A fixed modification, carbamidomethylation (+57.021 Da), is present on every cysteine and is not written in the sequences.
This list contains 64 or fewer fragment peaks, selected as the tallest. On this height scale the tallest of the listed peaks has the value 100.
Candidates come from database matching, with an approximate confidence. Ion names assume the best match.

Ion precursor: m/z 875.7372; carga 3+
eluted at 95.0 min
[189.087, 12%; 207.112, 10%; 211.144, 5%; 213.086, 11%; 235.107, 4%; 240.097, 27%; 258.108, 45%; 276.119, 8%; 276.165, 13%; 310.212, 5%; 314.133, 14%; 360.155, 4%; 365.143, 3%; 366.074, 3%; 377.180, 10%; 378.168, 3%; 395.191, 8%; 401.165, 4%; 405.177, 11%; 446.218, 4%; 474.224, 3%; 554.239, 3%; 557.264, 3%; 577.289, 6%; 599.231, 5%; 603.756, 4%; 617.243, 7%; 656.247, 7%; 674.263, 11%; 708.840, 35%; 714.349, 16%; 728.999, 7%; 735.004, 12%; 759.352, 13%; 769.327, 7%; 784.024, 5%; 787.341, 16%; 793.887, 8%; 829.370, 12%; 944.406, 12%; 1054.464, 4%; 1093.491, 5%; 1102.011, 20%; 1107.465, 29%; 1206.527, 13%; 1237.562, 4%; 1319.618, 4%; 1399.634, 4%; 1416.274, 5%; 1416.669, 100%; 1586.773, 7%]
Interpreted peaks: b2 (189.087), int(SF-CO) (207.112), int(IP) (211.144), int(PD) (213.086), int(SF) (235.107), b3-H2O (258.108), b3 (276.119), y2 (276.165), int(PLV) (310.212), int(PDT) (314.133), int(FPD) (360.155), int(PDTS) (401.165), b4-H2O (405.177), y9++ (554.239), y5 (577.289), int(PDTSSE) (617.243), y12++ (708.840), y6 (714.349), y21+++ (784.024), y14++ (793.887), y7 (829.370), y8 (944.406), y20-NH3++ (1093.491), y20++ (1102.011), y9 (1107.465), y10 (1206.527), y11 (1319.618), y12-NH3 (1399.634), y12 (1416.669), y14 (1586.773)
Peptide candidates:
  STSFPDTSSEGIPLVYDDHTAETR, probability 0.99
PTMs: none | Calculated monoisotopic mass: 2624.1878 Da | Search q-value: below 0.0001 | Species: Bacillus atrophaeus | Neutral mass: 2624.190 Da

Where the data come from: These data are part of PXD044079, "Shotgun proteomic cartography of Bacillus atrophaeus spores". The sample derives from Bacillus atrophaeus ATCC 9372. Conditions of this sample: strain: ATCC 9372; material: spores; extract: SDS-PAGE single band, trypsin digest. Proteins were digested with trypsin. The instrument was Q Exactive HF.